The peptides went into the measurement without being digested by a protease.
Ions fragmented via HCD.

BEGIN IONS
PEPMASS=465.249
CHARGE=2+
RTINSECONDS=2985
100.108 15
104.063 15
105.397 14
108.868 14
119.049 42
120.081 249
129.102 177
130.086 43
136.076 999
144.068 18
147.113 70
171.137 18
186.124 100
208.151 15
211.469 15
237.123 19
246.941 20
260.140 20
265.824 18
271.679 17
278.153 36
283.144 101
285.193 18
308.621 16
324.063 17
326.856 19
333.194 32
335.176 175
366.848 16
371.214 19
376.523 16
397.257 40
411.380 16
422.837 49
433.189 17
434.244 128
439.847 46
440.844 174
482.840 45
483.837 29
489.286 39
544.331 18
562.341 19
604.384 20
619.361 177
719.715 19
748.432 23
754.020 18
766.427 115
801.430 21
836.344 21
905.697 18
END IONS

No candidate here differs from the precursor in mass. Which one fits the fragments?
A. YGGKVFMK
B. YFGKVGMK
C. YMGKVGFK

Pick B, YFGKVGMK. Matching the b and y ions to the spectrum gives 3 for A, 7 for B and 2 for C.

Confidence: secure
Peak assignments:
- y(1), 147.11
- y(2), 278.15
- y(3), 335.18
- y(4), 434.24
- y(5), 562.34
- y(6), 619.36
- y(7), 766.43
- y(1)-H2O, 129.10
- y(1)-NH3, 130.09
- a(2), 283.14
- GK internal, 186.12
- GKV internal, 285.19
- FGK internal, 333.19
- imm(F), 120.08
- imm(Y), 136.08